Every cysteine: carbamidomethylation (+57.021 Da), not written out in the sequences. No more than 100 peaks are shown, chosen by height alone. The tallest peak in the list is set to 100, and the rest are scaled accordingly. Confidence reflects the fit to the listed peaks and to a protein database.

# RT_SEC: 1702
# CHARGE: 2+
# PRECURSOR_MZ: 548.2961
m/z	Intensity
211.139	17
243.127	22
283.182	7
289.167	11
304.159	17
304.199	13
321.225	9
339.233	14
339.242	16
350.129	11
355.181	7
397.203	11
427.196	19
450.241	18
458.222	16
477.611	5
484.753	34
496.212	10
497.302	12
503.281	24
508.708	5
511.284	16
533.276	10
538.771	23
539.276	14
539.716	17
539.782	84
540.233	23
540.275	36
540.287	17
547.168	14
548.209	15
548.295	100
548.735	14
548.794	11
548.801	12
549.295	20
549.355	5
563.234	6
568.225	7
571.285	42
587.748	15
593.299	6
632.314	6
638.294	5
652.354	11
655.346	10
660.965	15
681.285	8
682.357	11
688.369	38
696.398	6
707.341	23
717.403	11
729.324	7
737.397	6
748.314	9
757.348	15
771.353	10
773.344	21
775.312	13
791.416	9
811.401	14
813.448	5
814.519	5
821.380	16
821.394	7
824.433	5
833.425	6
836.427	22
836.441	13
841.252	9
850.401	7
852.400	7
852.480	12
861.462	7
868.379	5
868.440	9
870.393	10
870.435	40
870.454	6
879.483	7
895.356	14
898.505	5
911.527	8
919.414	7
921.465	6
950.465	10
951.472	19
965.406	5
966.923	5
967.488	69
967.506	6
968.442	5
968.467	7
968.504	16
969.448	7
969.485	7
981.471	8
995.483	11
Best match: KPLGEYFNK
ID confidence: confident
PTMs: none
Molecular formula: C52H78N12O14
Mass error: +1.5 ppm
Backbone bonds with an ion: 5 of 8
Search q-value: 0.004
Taxon: Candidatus Lokiarchaeum
Precursor neutral mass: 1094.578 Da
Residues whose order the peaks leave open: G4-E5, F7-K9
Fragment ions: 548.295 is precursor 2+ | 539.782 is precursor-NH3 2+ | 967.488 is y8 | 571.285 is y4 | 870.435 is y7 | 688.369 is b6 | 707.341 is PLGEYF internal | 540.287 is precursor-NH3 2+ isotope | 339.242 is b3 | 757.348 is y6 | 548.801 is precursor 2+ isotope | 548.794 is precursor 2+ isotope | 950.465 is y8-NH3 | 321.225 is b3-H2O

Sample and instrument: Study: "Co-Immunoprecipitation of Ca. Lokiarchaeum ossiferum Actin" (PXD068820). The sample analysed here came from Candidatus Lokiarchaeum ossiferum. The sample: material: formaldehyde-crosslinked cell lysate; treatment: IgG beads (control); extract: immunoprecipitation, on-bead digest. Digestion of the proteins employed trypsin. The measurements were made on timsTOF HT.